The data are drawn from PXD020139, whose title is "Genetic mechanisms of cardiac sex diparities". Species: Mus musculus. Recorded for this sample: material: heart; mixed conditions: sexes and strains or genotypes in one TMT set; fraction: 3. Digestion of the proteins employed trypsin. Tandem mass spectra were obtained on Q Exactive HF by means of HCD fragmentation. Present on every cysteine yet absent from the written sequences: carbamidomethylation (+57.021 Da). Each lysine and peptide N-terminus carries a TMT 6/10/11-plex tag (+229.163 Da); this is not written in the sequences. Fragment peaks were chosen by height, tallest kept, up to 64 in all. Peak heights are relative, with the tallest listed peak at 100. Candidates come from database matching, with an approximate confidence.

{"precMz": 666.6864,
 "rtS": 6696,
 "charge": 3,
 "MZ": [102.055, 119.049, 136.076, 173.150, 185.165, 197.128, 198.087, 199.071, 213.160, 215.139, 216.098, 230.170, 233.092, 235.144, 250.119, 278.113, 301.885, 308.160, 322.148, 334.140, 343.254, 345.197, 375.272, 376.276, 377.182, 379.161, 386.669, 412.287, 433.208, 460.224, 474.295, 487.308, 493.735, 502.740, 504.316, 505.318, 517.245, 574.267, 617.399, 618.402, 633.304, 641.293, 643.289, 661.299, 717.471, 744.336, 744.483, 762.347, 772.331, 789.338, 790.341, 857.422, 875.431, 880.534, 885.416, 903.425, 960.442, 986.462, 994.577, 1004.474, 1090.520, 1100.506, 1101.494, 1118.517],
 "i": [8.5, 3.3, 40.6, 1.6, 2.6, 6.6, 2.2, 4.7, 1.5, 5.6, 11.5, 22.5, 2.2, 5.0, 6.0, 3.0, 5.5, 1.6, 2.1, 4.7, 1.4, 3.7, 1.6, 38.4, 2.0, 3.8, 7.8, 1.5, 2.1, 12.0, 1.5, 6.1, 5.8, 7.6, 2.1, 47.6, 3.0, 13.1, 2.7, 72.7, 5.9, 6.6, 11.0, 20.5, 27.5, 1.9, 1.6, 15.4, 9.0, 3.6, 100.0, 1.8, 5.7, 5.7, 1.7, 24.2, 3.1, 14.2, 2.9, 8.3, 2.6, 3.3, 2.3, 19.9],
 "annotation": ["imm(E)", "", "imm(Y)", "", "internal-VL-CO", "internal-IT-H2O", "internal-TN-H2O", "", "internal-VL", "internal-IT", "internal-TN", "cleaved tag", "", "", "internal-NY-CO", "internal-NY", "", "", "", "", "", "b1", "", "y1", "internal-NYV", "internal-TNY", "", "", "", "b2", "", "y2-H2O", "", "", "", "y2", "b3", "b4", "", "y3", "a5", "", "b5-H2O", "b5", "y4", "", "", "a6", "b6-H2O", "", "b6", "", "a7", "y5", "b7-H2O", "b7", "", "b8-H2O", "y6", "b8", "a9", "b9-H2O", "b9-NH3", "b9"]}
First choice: DDGGSEITNYVLEK (99%)
Chemical formula: C81[13C]8H142N18[15N]2O31; Mass error: +0.7 ppm; Share of listed intensity explained: 88%; Bonds covered: 13 of 13; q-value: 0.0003; Source protein: Titin (Ttn, A2ASS6); Species: Mus musculus